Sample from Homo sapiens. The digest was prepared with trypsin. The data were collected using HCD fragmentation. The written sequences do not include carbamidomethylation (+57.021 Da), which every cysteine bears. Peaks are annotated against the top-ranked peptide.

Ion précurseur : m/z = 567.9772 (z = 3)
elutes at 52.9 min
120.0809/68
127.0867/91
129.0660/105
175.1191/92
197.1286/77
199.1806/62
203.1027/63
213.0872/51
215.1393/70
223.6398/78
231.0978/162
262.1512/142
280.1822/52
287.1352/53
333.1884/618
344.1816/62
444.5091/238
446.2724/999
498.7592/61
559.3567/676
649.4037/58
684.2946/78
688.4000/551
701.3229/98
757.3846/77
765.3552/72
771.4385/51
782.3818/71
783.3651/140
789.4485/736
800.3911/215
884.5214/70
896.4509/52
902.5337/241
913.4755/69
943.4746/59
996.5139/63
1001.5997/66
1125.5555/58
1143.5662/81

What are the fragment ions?
175.1191: y(1) +R | 262.1512: y(2) +S | 333.1884: y(3) +A | 446.2724: y(4) +I | 223.6398: y(4)²⁺ | 559.3567: y(5) +I | 280.1822: y(5)²⁺ | 688.4000: y(6) +E | 789.4485: y(7) +T | 902.5337: y(8) +L | 1001.5997: y(9) +V | 701.3229: b(7) | 800.3911: b(8) +V | 913.4755: b(9) +L | 1143.5662: b(11) +TE | 771.4385: y(7)-H2O | 884.5214: y(8)-H2O | 684.2946: b(7)-NH3 | 782.3818: b(8)-H2O | 783.3651: b(8)-NH3 | 896.4509: b(9)-NH3 | 996.5139: b(10)-H2O | 498.7592: b(10)-H2O²⁺ | 1125.5555: b(11)-H2O | 129.0660: int(AG) | 197.1286: int(LT-H2O) | 203.1027: int(TE-CO) | 213.0872: int(TE-H2O) | 215.1393: int(LT) | 231.0978: int(TE) | 344.1816: int(LTE)

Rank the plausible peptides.
[Carbamyl]-GAGTNEKVLTEIIASR
Conf.: 98%